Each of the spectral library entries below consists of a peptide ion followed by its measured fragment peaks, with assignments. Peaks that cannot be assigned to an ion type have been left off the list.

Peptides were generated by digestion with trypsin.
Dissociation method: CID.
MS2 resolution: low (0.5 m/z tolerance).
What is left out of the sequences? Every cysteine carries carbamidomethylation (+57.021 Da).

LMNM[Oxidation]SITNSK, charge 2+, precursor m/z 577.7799
217.14 17 a2 or y2-NH3, 234.14 8 y2, 245.13 12 b2, 348.15 17 y3, 359.23 9 b3, 431.28 5 y4-H2O
432.26 6 y4-NH3, 446.90 24 y8-H2O^2, 449.25 47 y4, 450.28 9 y4 isotope, 631.40 7 y6-H2O, 649.37 63 y6
650.33 13 y6 isotope, 688.25 12 b6-H2O, 706.26 6 b6, 796.38 21 y7, 797.37 7 y7 isotope, 807.42 4 b7
892.38 6 y8-H2O, 893.39 11 y8-NH3 or a8, 910.45 100 y8, 911.44 32 y8 isotope, 921.44 4 b8, 1041.46 6 y9
Probability correct: 99%

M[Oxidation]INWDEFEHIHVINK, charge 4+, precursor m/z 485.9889
495.47 20 y8^2, 568.99 100 y9^2, 610.27 10 y5, 633.50 54 y10^2, 676.29 12 b5, 691.11 32 y11^2
Probability correct: 99%